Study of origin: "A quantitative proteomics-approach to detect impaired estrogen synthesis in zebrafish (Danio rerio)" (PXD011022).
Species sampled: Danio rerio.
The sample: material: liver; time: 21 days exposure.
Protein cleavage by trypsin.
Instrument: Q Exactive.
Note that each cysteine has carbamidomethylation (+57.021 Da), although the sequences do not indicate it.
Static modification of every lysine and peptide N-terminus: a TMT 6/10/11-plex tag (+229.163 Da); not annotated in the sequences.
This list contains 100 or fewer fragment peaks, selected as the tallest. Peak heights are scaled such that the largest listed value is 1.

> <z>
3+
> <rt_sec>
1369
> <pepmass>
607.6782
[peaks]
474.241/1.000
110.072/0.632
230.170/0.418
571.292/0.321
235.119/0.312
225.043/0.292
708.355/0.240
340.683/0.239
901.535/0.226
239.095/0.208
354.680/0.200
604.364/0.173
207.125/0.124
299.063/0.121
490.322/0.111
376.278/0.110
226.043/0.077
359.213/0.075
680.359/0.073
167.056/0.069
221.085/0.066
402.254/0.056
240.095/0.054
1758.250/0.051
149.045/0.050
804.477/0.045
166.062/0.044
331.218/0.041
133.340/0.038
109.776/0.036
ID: EDPHIVPSINNK
Est. probability: 0.99
Modifications: only the fixed ones | Calculated monoisotopic mass: 1820.0198 Da | Precursor error: -3.9 ppm | Bond coverage: 9 of 11 | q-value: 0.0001 | Organism: Danio rerio
Peak identities: 110.072 is H immonium, 207.125 is internal-PH-CO, 230.170 is intact tag, 235.119 is internal-PH, 331.218 is a1, 354.680 is b4^2+, 359.213 is b1, 376.278 is y1, 474.241 is b2, 490.322 is y2, 571.292 is b3, 604.364 is y3, 680.359 is a4, 708.355 is b4, 804.477 is y5, 901.535 is y6